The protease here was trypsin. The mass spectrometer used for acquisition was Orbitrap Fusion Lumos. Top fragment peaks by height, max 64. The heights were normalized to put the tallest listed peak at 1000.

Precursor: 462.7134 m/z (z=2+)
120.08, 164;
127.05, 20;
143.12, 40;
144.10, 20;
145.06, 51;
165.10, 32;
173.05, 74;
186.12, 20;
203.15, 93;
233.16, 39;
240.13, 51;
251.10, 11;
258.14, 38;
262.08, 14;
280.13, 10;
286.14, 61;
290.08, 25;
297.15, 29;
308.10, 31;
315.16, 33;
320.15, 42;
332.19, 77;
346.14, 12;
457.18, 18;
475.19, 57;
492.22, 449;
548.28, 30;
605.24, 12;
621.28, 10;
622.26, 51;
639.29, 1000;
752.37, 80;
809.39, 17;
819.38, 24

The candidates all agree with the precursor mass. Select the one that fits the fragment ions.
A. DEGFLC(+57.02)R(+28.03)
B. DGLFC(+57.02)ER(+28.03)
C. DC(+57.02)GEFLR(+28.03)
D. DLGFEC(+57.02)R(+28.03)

B; DGLFC(+57.02)ER(+28.03). The b and y ion matches total 2 for A, 9 for B, 2 for C and 6 for D.

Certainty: good
Matched peaks: 120.08 = Imm-F, 145.06 = a2, 173.05 = b2, 186.12 = y1-NH3, 203.15 = y1, 258.14 = a3, 262.08 = internal C(+57.02)E-CO, 286.14 = b3, 290.08 = internal C(+57.02)E, 308.10 = internal FC(+57.02), 315.16 = y2-NH3, 320.15 = y4^2, 332.19 = y2, 475.19 = y3-NH3, 492.22 = y3, 621.28 = y4-H2O, 622.26 = y4-NH3, 639.29 = y4, 752.37 = y5, 809.39 = y6